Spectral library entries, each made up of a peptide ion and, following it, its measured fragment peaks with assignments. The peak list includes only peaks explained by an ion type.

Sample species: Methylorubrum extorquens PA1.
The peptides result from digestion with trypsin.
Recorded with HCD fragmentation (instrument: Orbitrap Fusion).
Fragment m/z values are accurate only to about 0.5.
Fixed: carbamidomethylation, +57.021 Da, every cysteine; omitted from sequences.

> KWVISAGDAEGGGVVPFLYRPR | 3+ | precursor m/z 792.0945
136.2 : 47 immonium Y
159.1 : 6 immonium W
298.2 : 14 b2-NH3
414.2 : 12 b3
474.8 : 10 y7 2+
596.4 : 49 b5-H2O
597.2 : 7 b5-H2O M+1
659.6 : 10 y12 2+
724.1 : 11 y13 2+
808.0 : 5 y15-H2O 2+
845.6 : 25 y16 2+
924.8 : 95 y18 2+
931.6 : 7 y7-NH3
948.6 : 13 y7
981.4 : 87 y19 2+
1031.0 : 100 y20 2+
1124.0 : 63 y21 2+
Chance of being right: 0.99